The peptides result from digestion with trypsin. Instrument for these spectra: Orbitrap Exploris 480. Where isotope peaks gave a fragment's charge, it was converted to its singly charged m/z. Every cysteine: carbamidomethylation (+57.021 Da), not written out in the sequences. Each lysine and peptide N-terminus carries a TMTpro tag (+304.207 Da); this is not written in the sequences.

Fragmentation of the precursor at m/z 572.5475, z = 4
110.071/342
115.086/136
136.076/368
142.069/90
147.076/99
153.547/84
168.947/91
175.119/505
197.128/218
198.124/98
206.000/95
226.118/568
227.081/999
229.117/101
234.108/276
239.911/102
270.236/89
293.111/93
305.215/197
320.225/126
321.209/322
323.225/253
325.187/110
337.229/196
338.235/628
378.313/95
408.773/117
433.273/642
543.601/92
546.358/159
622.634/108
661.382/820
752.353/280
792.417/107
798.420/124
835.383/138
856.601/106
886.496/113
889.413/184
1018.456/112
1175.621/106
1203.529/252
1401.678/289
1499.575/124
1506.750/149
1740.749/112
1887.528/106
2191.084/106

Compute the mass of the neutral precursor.
2286.161 Da; that is (m/z − 1.00728) times 4.

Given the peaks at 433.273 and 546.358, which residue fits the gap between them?
Observed 113.085, residue mass 113.084, matched to leucine or isoleucine (L/I).

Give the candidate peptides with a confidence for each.
* QLDPQVVGQEHYEVADR - high, 99%

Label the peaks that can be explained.
ion	m/z
H immonium	110.071
Y immonium	136.076
y1	175.119
cleaved tag	305.215
internal PQV	325.187
b1	433.273
b2	546.358
b3	661.382
y6	752.353
b5	886.496
y7	889.413
y8	1018.456
y10	1203.529
y12	1401.678

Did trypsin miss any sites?
None were missed.

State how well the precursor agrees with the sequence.
+1.9 ppm, based on a calculated m/z of 572.5464.

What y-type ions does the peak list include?
y1, y6, y7, y8, y10 and y12.